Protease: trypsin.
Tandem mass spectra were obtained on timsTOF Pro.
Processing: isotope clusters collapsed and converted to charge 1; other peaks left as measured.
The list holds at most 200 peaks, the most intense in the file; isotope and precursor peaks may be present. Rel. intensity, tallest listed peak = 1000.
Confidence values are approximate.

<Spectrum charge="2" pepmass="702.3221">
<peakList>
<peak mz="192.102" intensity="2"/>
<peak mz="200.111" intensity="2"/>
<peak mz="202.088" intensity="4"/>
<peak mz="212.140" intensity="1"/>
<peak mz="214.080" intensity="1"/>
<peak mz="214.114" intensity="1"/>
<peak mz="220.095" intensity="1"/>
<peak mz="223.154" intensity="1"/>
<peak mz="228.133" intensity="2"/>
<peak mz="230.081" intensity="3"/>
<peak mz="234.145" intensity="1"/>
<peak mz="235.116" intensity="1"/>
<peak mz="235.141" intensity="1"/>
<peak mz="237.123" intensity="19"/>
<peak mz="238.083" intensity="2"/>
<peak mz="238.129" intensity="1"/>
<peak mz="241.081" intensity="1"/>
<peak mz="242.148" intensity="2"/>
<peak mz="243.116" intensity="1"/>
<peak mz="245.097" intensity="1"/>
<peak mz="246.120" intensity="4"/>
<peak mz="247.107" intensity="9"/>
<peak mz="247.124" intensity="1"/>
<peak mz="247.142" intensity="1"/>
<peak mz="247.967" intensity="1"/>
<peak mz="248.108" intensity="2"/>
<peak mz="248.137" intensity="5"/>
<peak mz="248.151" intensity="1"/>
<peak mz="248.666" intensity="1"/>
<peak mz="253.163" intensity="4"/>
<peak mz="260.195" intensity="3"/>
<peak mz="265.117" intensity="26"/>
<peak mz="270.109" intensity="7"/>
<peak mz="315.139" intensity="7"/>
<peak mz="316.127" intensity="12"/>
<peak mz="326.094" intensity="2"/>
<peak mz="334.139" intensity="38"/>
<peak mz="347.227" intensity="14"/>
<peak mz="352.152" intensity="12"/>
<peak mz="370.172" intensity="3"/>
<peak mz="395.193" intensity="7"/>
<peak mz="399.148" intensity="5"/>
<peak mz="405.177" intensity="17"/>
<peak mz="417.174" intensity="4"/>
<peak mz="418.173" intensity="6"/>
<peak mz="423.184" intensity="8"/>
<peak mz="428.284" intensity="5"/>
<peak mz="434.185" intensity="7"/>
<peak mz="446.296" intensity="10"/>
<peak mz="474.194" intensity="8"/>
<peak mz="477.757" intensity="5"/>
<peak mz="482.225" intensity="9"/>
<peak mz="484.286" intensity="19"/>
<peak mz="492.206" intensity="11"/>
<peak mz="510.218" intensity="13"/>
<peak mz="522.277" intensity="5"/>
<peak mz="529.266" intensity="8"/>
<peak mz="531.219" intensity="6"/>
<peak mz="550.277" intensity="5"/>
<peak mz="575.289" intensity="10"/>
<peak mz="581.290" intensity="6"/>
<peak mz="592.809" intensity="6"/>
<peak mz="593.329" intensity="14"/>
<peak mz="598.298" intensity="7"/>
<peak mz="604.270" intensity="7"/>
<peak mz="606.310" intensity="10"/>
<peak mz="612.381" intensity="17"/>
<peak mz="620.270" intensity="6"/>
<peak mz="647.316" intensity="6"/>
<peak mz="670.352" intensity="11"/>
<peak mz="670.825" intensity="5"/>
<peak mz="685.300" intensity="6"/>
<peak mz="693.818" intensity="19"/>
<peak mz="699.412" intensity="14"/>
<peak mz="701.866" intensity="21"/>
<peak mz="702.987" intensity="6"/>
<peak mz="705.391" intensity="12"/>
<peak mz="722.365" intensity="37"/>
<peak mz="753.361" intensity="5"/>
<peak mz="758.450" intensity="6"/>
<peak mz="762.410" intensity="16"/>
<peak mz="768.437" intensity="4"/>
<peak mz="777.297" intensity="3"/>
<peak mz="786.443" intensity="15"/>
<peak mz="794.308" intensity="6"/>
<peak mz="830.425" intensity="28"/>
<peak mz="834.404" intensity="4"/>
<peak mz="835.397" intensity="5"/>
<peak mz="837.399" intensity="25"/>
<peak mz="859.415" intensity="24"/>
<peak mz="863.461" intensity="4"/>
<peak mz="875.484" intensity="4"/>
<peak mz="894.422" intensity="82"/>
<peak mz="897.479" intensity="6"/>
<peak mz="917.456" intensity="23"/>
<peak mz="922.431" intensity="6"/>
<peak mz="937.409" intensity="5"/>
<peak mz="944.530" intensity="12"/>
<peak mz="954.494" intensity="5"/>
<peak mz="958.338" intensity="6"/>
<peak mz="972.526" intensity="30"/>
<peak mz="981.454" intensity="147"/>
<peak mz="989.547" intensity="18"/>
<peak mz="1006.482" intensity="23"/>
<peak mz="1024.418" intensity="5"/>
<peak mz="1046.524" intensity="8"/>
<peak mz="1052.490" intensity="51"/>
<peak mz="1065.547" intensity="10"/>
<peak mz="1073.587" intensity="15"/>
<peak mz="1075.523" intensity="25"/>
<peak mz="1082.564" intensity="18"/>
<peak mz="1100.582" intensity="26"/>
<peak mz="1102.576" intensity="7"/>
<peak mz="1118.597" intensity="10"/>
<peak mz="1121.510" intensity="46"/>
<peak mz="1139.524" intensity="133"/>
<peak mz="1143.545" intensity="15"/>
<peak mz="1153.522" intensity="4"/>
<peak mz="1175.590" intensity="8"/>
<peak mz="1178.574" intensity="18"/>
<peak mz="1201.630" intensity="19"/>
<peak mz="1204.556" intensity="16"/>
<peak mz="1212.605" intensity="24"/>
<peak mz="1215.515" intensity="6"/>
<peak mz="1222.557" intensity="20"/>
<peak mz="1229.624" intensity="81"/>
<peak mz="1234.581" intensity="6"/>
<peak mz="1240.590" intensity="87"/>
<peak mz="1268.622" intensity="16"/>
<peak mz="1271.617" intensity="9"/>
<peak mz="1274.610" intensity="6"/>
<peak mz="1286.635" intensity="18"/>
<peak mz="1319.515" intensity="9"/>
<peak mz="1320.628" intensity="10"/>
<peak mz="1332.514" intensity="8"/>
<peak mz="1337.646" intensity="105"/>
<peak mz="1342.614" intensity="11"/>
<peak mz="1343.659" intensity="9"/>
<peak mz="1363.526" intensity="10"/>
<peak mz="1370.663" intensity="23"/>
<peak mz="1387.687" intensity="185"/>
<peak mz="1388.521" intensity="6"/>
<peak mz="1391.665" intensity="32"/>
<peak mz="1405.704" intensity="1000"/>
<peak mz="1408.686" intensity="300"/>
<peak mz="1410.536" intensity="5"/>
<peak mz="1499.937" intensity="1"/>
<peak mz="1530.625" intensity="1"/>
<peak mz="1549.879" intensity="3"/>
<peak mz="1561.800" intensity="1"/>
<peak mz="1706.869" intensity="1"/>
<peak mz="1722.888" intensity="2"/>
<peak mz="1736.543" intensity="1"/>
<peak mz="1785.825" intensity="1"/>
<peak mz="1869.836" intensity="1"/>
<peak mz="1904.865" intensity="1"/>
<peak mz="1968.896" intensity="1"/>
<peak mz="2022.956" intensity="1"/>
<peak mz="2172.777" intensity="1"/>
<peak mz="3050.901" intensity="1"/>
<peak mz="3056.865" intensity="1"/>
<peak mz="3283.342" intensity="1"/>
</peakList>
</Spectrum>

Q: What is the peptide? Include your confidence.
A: YTSASGDEM(+15.99)VSLK - 99%

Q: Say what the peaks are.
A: 237.123 a2; 247.107 b2-H2O; 260.195 y2; 265.117 b2; 334.139 b3-H2O; 347.227 y3; 352.152 b3; 395.193 a4; 405.177 b4-H2O; 423.184 b4; 428.284 y4-H2O; 446.296 y4; 482.225 y9-H2O²⁺; 492.206 b5-H2O; 510.218 b5; 593.329 y5; 722.365 y6; 830.425 y8-CH4SO; 837.399 y7; 894.422 y8; 917.456 y9-CH4SO; 958.338 b9; 981.454 y9; 1052.490 y10; 1075.523 y11-CH4SO; 1121.510 y11-H2O; 1139.524 y11; 1222.557 y12-H2O

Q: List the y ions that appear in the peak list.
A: y2, y3, y4, y5, y6, y7, y8, y9, y10 and y11.